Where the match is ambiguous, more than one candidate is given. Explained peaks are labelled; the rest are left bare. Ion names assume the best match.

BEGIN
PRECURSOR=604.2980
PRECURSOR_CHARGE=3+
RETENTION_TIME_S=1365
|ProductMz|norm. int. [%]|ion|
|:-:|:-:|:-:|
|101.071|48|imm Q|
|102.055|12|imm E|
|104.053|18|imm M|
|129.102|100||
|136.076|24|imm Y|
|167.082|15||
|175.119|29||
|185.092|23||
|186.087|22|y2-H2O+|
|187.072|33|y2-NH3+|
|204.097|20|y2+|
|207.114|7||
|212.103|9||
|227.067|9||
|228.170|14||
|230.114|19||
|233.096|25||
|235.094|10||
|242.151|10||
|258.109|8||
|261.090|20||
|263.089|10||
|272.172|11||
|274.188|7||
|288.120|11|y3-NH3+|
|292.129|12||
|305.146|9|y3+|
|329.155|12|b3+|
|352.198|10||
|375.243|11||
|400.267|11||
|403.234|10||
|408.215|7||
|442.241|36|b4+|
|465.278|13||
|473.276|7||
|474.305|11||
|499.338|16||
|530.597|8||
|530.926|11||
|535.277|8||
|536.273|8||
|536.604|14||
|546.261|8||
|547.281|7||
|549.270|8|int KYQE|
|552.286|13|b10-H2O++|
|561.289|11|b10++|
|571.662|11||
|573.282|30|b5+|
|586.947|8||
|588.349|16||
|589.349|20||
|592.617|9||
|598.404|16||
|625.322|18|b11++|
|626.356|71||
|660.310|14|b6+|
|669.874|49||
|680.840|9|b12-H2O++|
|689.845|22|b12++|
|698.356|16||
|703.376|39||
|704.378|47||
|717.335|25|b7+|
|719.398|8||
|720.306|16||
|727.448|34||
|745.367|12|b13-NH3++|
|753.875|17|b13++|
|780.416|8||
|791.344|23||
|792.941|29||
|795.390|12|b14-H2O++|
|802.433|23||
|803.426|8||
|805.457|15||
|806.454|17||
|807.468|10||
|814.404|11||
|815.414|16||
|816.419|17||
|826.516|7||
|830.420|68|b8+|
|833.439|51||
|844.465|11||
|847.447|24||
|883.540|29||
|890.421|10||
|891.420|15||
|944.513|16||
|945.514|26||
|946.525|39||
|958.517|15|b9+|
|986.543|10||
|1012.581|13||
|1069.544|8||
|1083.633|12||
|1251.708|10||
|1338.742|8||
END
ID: RGDLMSGLKYQEQTQG - firm, 99%
Modifications: none | Elemental formula: C75H123N23O27S | Theoretical neutral mass: 1809.8679 Da | Precursor error: +2.3 ppm | Explained intensity: 28% | Species: Akkermansia muciniphila | Precursor neutral mass: 1809.872 Da
Probable co-eluting peptide: VKFVSPAAEGVEVVKPR, charge 3, m/z 604.68; its peaks: y1+ 175.119, b2+ 228.170, y2+ 272.172, y3+ 400.267, b4+ 474.305, y4+ 499.338, y5+ 598.404, y6+ 727.448, y7+ 826.516, y8+ 883.540, y9+ 1012.581, y12+ 1251.708, y13+ 1338.742

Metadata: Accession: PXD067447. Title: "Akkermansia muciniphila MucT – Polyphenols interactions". The sample was obtained from Akkermansia muciniphila ATCC BAA-835. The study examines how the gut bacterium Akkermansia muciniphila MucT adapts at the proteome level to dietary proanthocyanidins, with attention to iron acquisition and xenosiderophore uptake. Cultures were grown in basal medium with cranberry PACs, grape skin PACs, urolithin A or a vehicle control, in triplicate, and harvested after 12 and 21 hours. Sample conditions: strain: MucT (ATCC BAA-835); material: cells; medium: basal medium; treatment: vehicle control; time: 12 h. The sample was digested using trypsin. The mass spectrometer used was Orbitrap Exploris 480, with HCD as the fragmentation method.